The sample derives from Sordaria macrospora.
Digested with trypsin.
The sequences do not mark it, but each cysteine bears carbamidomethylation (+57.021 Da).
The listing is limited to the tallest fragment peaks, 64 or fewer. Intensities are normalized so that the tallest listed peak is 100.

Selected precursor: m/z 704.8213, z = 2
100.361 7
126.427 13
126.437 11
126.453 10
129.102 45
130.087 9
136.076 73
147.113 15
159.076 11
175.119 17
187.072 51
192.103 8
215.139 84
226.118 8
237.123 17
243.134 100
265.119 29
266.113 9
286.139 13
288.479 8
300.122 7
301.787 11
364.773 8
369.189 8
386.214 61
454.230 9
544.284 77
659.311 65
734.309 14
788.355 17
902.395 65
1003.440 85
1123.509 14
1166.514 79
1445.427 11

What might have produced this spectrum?
LEYTNEDGTPNR (confident)

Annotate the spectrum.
[(243.134, "b2"), (1003.440, "y9"), (215.139, "a2"), (1166.514, "y10"), (544.284, "y5"), (136.076, "immonium Y"), (902.395, "y8"), (659.311, "y6"), (386.214, "y3"), (265.119, "internal YT"), (237.123, "internal YT-CO"), (175.119, "y1"), (788.355, "y7"), (159.076, "internal GT"), (369.189, "y3-NH3")]

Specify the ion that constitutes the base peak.
m/z 243.134 is b2: the first 2 residues (LE), charge 1+.

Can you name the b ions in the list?
b2.

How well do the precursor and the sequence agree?
The calculated m/z is 704.8206, so the error is +1.0 ppm.

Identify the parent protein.
DNA-directed RNA polymerases I, II, and III subunit RPABC1 (SMACR_01684, A0A8S9A461), residues 49 to 60.